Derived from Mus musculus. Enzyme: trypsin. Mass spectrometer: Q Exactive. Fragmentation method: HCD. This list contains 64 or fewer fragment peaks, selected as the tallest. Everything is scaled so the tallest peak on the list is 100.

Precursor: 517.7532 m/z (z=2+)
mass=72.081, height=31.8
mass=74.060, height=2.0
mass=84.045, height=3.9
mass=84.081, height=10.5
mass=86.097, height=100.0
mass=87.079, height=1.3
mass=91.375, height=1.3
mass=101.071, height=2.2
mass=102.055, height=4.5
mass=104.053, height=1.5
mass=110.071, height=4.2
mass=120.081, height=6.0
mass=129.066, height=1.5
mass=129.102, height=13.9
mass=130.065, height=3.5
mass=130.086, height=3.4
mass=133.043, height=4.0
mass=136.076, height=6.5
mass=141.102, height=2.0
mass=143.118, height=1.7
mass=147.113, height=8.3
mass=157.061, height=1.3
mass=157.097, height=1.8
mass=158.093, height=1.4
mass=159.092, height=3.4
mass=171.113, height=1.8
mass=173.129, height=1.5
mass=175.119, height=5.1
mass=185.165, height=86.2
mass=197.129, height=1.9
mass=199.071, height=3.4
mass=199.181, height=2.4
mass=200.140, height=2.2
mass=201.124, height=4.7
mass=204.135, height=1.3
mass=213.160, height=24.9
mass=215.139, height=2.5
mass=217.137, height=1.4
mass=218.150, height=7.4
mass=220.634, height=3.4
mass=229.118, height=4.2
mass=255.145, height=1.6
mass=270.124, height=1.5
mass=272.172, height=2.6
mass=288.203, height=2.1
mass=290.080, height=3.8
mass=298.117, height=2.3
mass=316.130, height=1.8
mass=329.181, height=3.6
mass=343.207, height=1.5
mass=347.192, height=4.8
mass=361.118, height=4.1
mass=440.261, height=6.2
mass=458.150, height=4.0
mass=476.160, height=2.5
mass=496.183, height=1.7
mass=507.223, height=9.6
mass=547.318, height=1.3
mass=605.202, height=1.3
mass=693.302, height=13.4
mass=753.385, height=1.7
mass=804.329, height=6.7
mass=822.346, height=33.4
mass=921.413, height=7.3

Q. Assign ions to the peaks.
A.
- y1, 147.113
- y2, 218.150
- y3, 347.192
- y4, 507.223
- y5, 693.302
- y6, 822.346
- y7, 921.413
- b2, 213.160
- y1-H2O, 129.102
- y1-NH3, 130.086
- y2-H2O, 200.140
- y2-NH3, 201.124
- y3-H2O, 329.181
- y6-H2O, 804.329
- a2, 185.165
- VE internal, 229.118
- C(+57.02)E internal, 290.080
- EW-H2O internal, 298.117
- EW internal, 316.130
- C(+57.02)EA internal, 361.118
- EWC(+57.02)-H2O internal, 458.150
- EWC(+57.02) internal, 476.160
- EWC(+57.02)E internal, 605.202
- immonium V, 72.081
- immonium E-H2O, 84.045
- immonium K-NH3, 84.081
- immonium L/I, 86.097
- immonium E, 102.055
- immonium C(cam), 133.043
- immonium W, 159.092

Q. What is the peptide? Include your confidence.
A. LVEWC(+57.02)EAK - very strong, 99%

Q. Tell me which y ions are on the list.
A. y1, y2, y3, y4, y5, y6 and y7.

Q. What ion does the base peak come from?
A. mz=86.097; ion=immonium L/I; description=the immonium ion of leucine or isoleucine

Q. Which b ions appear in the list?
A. b2.